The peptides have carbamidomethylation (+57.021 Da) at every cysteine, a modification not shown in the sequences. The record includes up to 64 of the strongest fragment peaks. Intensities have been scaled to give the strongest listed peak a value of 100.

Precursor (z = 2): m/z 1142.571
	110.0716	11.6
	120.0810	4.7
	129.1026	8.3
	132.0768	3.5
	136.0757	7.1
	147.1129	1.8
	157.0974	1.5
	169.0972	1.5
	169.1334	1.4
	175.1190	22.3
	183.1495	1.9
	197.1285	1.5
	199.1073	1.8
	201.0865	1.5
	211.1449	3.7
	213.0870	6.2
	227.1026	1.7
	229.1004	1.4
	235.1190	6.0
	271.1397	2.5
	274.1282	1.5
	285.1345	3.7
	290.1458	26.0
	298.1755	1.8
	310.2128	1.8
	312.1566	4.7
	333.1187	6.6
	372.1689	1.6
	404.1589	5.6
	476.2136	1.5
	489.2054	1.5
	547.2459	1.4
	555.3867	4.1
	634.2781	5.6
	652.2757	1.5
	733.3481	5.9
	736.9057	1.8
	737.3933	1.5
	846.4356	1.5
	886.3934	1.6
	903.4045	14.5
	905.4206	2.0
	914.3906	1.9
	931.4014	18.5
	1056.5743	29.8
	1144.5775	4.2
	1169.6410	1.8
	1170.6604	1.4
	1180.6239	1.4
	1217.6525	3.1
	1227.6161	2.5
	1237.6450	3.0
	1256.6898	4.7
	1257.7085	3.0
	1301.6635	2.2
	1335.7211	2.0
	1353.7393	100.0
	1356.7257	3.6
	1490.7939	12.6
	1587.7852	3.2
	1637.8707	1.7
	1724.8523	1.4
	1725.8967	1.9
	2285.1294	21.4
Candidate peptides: {"GVNW[+31.9898]ASFHPSLPLIVSAADDR": "probable"}
PTMs: dioxidation on W4; Formula: C102H154N28O32; Calculated mass: 2283.1284 Da; Bonds covered: 16 of 20; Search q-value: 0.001; Order taken from the database: G1-V2, A5-S6, P12-L13, A18-D19
Peak annotations: imm(H) (110.07), imm(F) (120.08), a2 (129.10), b2 (157.10), y1 (175.12), int. LP-28 (183.15), int. LP (211.14), int. HP (235.12), b3 (271.14), int. FH (285.13), y2 (290.15), int. PSL (298.18), int. NW[+31.9898] (333.12), int. SFH (372.17), int. NW[+31.9898]A (404.16), y4 (476.21), b4 (489.21), y5 (547.25), y6 (634.28), y7 (733.35), y14-18^2 (736.91), y14-17^2 (737.39), y8 (846.44), b8-17 (914.39), b8 (931.40), y10 (1056.57), y11 (1169.64), y12 (1256.69), y13-18 (1335.72), y13 (1353.74), y14 (1490.79), y15 (1637.87)

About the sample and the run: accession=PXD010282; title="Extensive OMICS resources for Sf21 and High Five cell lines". Species in the dataset: Spodoptera frugiperda and Trichoplusia ni. The digesting enzyme was trypsin. Note that fragments of known charge are reported as if singly charged.